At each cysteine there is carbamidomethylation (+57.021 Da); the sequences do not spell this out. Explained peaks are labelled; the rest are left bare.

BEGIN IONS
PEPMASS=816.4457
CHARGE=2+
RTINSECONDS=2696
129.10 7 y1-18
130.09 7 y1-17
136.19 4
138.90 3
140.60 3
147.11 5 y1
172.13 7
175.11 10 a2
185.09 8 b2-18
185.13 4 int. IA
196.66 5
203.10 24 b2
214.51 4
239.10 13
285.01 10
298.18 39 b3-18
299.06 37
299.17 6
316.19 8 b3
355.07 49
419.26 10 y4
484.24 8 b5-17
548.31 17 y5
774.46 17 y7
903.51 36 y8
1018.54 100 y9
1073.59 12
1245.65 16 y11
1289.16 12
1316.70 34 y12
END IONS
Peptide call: TTIANIN[+0.9840]ELIEGSKK
Match probability: 99%
Alternative assignments: n/a
Modified residues: deamidation on N7; Monoisotopic mass: 1630.8778 Da; Mass error: -0.6 ppm; Matched intensity: 68%; Cleavages seen: 9 of 14; Source protein: Merozoite surface protein 1 (MSP1, Q8I0U8)

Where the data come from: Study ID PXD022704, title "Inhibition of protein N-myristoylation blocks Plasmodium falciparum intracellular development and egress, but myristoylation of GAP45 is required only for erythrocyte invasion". The sample was sourced from Plasmodium falciparum 3D7. The study tests how inhibiting N-myristoyltransferase with IMP-1002 during schizogony affects protein myristoylation in synchronized blood-stage Plasmodium falciparum. Parasites were metabolically labelled with the myristic acid analogue YnMyr for 11 hours (34 to 45 hours post-invasion) in the presence of IMP-1002 or DMSO. Labelled proteins were click-tagged, enriched on neutravidin and quantified label-free, with 3 biological replicates each injected 3 times. The sample: strain: 3D7; material: schizont-stage parasites (saponin-lysed infected erythrocytes); treatment: vehicle (DMSO); time: 11 hours labelling, 34 to 45 hours post-invasion; medium: RPMI 1640 with Albumax II; extract: YnMyr-labelled proteins, neutravidin enriched. Digestion: trypsin. Acquisition instrument: Q Exactive.